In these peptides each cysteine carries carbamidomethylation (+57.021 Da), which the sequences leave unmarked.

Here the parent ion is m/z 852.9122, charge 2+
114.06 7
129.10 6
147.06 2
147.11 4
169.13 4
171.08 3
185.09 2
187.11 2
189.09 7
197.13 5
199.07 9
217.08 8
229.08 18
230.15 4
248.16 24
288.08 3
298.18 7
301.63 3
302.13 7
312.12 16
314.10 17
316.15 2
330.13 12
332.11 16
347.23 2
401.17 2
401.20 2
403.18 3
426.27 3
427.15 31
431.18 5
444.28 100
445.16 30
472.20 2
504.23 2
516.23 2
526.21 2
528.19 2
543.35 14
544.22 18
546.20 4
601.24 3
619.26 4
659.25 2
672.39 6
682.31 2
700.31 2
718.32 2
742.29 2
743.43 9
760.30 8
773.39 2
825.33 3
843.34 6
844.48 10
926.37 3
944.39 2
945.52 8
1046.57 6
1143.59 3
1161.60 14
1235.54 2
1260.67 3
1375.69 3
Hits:
* (+42.01)-ADTDVDTTTAEVPVTK: confident
Modified residues: acetylation on the N-terminus
Calculated monoisotopic mass: 1703.8101 Da
Intensity explained: 90%
Cleavages seen: 15 of 15
Observed mass: 1703.810 Da
Identified fragments: b1 = 114.06; y1-H2O = 129.10; y1 = 147.11; internal VP-CO = 169.13; internal DT-CO = 189.09; internal VP = 197.13; internal DT-H2O = 199.07; internal DT = 217.08; b2 = 229.08; y2-H2O = 230.15; y2 = 248.16; internal PVT = 298.18; a3 = 302.13; b3-H2O = 312.12; internal DTD-H2O = 314.10; internal TDV = 316.15; b3 = 330.13; internal DTD = 332.11; y3 = 347.23; internal TAEV = 401.20; internal TTAE = 403.18; y4-H2O = 426.27; b4-H2O = 427.15; internal DTDV = 431.18; y4 = 444.28; b4 = 445.16; a5 = 516.23; b5-H2O = 526.21; y5 = 543.35; b5 = 544.22; b6 = 659.25; y6 = 672.39; b7-H2O = 742.29; y7 = 743.43; b7 = 760.30; b8-H2O = 843.34; y8 = 844.48; b9-H2O = 944.39; y9 = 945.52; y10 = 1046.57; y11-H2O = 1143.59; y11 = 1161.60; y12 = 1260.67; y13 = 1375.69

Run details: Taxonomy: Xenopus laevis. Recorded for this sample: material: calvaria bone (frontoparietal); time: stage NF60 (metamorphic tadpole). Proteins were subjected to digestion with trypsin. Acquisition details: instrument Q Exactive HF-X, fragmentation HCD.